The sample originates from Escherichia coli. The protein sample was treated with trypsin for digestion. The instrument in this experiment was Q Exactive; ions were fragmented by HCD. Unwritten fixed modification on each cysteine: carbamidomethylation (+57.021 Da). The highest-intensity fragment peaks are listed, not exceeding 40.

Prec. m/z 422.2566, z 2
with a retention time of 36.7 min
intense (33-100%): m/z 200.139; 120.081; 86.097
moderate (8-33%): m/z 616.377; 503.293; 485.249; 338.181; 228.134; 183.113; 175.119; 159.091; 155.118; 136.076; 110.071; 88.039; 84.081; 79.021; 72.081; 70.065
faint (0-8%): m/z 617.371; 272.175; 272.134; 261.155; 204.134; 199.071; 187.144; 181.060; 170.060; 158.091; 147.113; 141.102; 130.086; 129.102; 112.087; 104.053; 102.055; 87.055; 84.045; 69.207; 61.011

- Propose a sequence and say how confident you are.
  NLLTLNR (85%); else NIITINR (5%)

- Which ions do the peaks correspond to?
  86.10 is L/I immonium; 87.06 is a1; 112.09 is R-17 immonium; 158.09 is y1-17; 175.12 is y1; 200.14 is a2; 228.13 is b2; 272.13 is y2-17; 503.29 is y4; 616.38 is y5

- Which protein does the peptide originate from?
  CDP-diacylglycerol pyrophosphatase (cdh, Q8X7A5), residues 230 to 236; it is shared, with other genes numbering 1.

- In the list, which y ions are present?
  y1, y4 and y5.

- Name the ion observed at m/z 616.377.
  The signal at m/z 616.377 is annotated y5: the last 5 residues (LTLNR), charge 1+.

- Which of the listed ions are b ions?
  b2.